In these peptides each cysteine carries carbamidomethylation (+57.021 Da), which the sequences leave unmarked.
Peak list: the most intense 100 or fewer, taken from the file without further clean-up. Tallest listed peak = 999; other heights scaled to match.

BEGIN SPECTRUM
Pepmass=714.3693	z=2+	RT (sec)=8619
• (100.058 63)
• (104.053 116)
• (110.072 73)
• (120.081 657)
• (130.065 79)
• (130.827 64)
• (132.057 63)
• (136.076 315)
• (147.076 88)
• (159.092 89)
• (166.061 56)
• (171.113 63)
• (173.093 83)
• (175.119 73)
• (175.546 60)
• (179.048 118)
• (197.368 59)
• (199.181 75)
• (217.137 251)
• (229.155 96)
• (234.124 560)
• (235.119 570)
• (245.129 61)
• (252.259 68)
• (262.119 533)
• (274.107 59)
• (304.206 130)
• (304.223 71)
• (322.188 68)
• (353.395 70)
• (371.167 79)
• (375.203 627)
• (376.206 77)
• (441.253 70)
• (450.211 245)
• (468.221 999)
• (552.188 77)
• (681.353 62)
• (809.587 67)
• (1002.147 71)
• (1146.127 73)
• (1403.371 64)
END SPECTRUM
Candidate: NFLIEPFVPHSQ, 55%
Precursor neutral mass: 1426.724 Da
Ions assigned: 147.076 [y1+], 371.167 [y3+], 468.221 [y4+], 262.119 [b2+], 375.203 [b3+], 450.211 [y4-H2O+], 234.124 [a2+], 235.119 [int. PH], 245.129 [int. PF], 441.253 [int. PFVP], 110.072 [H immonium], 120.081 [F immonium], 376.206 [b3+ 13C]

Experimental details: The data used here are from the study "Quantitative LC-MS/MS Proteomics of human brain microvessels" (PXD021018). Source species: Homo sapiens. Recorded for this sample: material: brain microvessels; extract: tryptic peptides (FASP). The peptides result from digestion with trypsin. Data were collected with HCD fragmentation on Q Exactive HF.